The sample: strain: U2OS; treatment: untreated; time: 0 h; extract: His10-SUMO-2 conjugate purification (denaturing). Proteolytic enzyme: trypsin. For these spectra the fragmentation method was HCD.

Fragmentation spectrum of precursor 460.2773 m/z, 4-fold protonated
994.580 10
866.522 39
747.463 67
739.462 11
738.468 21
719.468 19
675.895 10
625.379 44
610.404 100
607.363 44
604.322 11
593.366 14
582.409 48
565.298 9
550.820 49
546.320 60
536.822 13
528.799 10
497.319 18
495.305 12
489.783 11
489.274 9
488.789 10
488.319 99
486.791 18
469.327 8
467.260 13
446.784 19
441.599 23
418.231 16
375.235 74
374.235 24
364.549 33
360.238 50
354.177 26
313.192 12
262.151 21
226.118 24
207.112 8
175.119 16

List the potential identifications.
GLRGLLHPQQLHLLSR
Chance of being right: 0.99

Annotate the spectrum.
b6+: 610.404
y4+: 488.319
y3+: 375.235
b7+: 747.463
y9++: 546.320
b10++: 550.820
a6+: 582.409
b11++: 607.363
y5+: 625.379
y7+: 866.522
y9+++: 364.549
PQQ internal: 354.177
PQ internal: 226.118
b7++: 374.235
y2+: 262.151
y6+: 738.468
a7+: 719.468
b9++: 486.791
b5+: 497.319
y1+: 175.119
PQQL internal: 467.260
y5++: 313.192
PQQLH internal: 604.322
y8+: 994.580
b12++: 675.895
y8-H2O++: 488.789
a5+: 469.327

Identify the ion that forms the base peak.
Ion b6+ is the peak at m/z 610.404: the first 6 residues (GLRGLL), charge 1+.

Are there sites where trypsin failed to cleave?
The count is 1, after R3.